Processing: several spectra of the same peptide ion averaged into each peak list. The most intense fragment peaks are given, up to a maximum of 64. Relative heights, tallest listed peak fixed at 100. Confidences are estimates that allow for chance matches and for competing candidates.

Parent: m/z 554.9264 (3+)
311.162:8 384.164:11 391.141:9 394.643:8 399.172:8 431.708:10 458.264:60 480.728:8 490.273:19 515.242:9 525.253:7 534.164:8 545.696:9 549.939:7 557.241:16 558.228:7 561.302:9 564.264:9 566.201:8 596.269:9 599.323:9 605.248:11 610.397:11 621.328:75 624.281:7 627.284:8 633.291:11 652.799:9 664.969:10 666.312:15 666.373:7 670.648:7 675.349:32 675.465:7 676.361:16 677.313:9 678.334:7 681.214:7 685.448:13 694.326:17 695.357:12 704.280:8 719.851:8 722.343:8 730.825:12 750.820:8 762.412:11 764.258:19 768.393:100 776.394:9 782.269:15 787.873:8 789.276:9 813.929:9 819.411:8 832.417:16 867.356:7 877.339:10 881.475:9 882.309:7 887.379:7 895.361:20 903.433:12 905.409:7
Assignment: FDESSDTLFYSVPR, probability 90%
Explained intensity: 40%
Ions assigned:
- y4, 458.264
- y5, 621.328
- y5²⁺, 311.162
- y6, 768.393
- y7, 881.475
- b5, 566.201
- b6, 681.214
- b7, 782.269
- b8, 895.361
- b7-H2O, 764.258
- b8-H2O, 877.339
- a8, 867.356
- int SSDT, 391.141

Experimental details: The sample material stems from Zea mays. Fragmentation = CID.